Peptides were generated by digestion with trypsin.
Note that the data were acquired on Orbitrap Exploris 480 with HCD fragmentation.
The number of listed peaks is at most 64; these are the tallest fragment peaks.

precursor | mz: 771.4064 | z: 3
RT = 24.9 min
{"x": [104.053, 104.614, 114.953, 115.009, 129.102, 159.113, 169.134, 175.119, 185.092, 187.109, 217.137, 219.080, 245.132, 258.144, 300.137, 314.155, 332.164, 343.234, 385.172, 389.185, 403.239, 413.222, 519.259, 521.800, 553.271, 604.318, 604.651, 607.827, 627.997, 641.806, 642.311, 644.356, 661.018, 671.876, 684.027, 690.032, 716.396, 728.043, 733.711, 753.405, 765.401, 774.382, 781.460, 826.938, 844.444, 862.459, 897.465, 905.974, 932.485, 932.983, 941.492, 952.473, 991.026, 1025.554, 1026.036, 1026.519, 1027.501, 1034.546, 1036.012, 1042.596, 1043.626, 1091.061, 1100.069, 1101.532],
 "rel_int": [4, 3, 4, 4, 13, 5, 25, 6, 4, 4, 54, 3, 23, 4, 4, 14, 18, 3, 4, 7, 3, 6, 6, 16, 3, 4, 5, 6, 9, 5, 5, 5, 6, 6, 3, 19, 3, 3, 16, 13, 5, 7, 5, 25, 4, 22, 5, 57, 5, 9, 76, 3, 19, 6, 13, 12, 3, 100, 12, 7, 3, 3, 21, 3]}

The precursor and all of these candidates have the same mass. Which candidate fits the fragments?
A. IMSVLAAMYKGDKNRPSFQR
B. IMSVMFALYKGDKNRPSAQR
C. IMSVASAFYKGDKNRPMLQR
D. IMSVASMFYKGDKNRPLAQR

C, IMSVASAFYKGDKNRPMLQR.

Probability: 99%
Assignments:
104.053,Imm-M
159.113,internal-SV-CO
175.119,y1
187.109,internal-SV
217.137,a2
219.080,internal-MS
245.132,b2
258.144,internal-SVA
314.155,b3-H2O
332.164,b3
389.185,internal-MSVA
413.222,b4-H2O
521.800,y8++
607.827,y10++
644.356,y5
661.018,y17+++
671.876,y11++
690.032,y18+++
733.711,y19+++
753.405,y12++
765.401,parent-H2O+++
826.938,y13++
862.459,y14++
897.465,y7-NH3
905.974,y15++
932.485,y16-H2O++
932.983,y16-NH3++
941.492,y16++
991.026,y17++
1026.036,y18-NH3++
1034.546,y18++
1042.596,y8
1091.061,y19-H2O++
1100.069,y19++